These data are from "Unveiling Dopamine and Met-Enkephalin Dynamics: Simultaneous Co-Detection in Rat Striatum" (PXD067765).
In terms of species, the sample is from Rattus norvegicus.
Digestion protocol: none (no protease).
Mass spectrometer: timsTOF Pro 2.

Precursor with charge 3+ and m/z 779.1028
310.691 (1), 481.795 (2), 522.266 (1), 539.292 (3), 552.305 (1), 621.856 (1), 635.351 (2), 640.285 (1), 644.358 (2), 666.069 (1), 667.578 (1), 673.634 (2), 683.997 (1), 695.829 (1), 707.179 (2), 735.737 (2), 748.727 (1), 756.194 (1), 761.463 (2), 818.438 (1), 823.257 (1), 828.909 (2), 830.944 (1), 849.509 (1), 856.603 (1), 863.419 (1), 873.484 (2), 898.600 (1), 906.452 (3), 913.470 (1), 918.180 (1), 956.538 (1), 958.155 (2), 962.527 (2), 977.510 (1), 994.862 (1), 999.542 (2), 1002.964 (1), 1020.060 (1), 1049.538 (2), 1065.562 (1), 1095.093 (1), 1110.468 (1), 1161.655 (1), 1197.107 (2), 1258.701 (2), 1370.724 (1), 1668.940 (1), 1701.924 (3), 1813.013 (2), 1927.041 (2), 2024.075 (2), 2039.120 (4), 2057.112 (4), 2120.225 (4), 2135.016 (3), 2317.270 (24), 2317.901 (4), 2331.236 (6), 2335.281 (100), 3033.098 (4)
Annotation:
* 522.266 = y4
* 635.351 = y5 +I
* 977.510 = y8 +DLN
* 1161.655 = y10 +LA
* 1258.701 = y11 +P
* 2120.225 = y19
* 481.795 = b9(2+)
* 539.292 = b10(2+) +D
* 644.358 = b12(2+) +PL
* 2057.112 = b19
* 1095.093 = y20-H2O(2+)
* 552.305 = b5-NH3
* 962.527 = b18-H2O(2+)
* 2039.120 = b19-H2O
* 1020.060 = b19-H2O(2+)
* 2335.281 = parent
Best hit: QSPKKPPAKDPLADLNIKDFL (good, 90%)
PTMs: none; Calculated monoisotopic mass: 2334.2947 Da; Species: Rattus norvegicus; Precursor neutral mass: 2334.287 Da; Residues the ladder does not order: Q1-S2, P3-K9, D14-N16, K18-D19, F20-L21